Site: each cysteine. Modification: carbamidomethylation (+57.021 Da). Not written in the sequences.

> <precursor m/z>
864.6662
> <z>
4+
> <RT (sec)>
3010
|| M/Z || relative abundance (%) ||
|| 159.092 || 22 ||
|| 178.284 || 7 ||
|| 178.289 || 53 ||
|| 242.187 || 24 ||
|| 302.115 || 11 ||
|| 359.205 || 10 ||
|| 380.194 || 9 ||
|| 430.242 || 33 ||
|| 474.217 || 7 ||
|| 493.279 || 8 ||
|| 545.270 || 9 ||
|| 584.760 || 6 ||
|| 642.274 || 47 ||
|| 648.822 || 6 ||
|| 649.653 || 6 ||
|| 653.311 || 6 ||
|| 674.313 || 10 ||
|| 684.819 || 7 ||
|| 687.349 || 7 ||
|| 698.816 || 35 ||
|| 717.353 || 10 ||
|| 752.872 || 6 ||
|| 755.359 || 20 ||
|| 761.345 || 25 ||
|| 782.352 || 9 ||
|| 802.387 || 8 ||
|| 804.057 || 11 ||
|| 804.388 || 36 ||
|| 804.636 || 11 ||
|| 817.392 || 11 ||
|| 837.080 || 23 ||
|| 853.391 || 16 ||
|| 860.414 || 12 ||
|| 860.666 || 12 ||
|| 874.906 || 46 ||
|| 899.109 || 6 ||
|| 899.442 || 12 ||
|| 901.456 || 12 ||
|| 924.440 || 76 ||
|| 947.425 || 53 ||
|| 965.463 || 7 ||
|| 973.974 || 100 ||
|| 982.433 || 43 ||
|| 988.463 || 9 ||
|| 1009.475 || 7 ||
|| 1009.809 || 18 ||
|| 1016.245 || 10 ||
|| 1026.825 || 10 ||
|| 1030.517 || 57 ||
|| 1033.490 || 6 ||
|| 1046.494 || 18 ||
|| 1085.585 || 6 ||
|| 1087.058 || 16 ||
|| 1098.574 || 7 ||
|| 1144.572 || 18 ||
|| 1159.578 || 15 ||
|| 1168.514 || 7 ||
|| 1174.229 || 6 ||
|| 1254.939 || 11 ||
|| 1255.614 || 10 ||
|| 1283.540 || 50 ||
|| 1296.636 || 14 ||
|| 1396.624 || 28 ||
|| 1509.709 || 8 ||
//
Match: LEHLCEAEWDLLVVDEAHHLVWSEDAPSR 0.99
Formula: C153H227N41O49S
Calculated mass: 3454.6252 Da
Bonds covered: 24 of 28
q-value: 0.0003
Protein's organism: Escherichia coli
Precursor neutral mass: 3454.636 Da
Fragment matches: {"159.09": "Imm-W", "302.12": "internal WD", "359.21": "y3", "380.19": "b3", "430.24": "y4", "474.22": "y8++", "493.28": "b4", "545.27": "y5", "584.76": "b9++", "642.27": "b10++", "648.82": "y11++", "649.65": "y17+++", "653.31": "b5", "674.31": "y6", "687.35": "y18+++", "698.82": "b11++", "717.35": "y12++", "752.87": "y13++", "755.36": "b12++", "761.35": "y7", "782.35": "b6", "804.06": "b20+++", "817.39": "y14++", "837.08": "b21+++", "853.39": "b7", "860.41": "precursor-NH3++++", "860.67": "precursor-NH3++++ 13C", "874.91": "y15++", "899.11": "b22+++", "899.44": "b22+++ 13C", "924.44": "y16++", "947.43": "y8", "965.46": "y17-NH3++", "973.97": "y17++", "982.43": "b8", "988.46": "y25+++", "1009.48": "b25+++", "1009.81": "b25+++ 13C", "1030.52": "y18++", "1046.49": "y9", "1087.06": "y19++", "1144.57": "y20++", "1159.58": "y10", "1168.51": "b9", "1283.54": "b10", "1296.64": "y11", "1396.62": "b11", "1509.71": "b12"}

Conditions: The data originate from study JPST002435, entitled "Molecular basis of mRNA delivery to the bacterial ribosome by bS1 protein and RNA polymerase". In terms of species, the sample is from Escherichia coli. The sample: fraction: peptide SEC fraction 5. Proteolysis was carried out with trypsin. Data were collected with HCD fragmentation on Orbitrap Fusion Lumos.